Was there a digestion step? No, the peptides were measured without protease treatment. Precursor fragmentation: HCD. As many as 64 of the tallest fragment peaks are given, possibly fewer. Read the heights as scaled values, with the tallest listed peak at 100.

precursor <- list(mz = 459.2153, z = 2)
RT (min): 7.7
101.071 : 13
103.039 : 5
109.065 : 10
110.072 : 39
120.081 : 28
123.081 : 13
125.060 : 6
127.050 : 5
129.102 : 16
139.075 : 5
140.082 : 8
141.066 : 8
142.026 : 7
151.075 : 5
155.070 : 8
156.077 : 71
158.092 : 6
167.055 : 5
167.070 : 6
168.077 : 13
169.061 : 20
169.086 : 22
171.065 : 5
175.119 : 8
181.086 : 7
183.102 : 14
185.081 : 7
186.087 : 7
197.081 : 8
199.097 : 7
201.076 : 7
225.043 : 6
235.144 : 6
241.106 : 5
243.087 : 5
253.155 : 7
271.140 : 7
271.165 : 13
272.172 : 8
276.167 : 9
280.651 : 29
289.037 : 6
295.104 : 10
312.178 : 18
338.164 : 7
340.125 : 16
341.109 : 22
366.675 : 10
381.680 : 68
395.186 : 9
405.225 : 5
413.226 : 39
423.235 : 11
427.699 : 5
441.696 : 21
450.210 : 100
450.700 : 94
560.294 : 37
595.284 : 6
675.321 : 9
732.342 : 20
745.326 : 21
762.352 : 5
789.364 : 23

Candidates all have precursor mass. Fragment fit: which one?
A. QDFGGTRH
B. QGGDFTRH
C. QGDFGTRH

(B)
Per candidate, the matched b and y ions number 7 for A, 14 for B and 10 for C.

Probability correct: 99%
Annotated peaks: 101.07 [a1]; 110.07 [imm. H]; 120.08 [imm. F]; 156.08 [y1]; 158.09 [a2]; 168.08 [b2-H2O]; 169.06 [b2-NH3]; 186.09 [b2]; 280.65 [y4 2+]; 312.18 [y2]; 338.16 [y5 2+]; 340.13 [b4-H2O]; 341.11 [b4-NH3]; 366.68 [y6 2+]; 381.68 [b7 2+]; 395.19 [y7 2+]; 405.23 [internal FTR]; 413.23 [y3]; 450.21 [p-H2O 2+]; 450.70 [p-NH3 2+]; 560.29 [y4]; 675.32 [y5]; 732.34 [y6]; 745.33 [b7-NH3]; 762.35 [b7]; 789.36 [y7]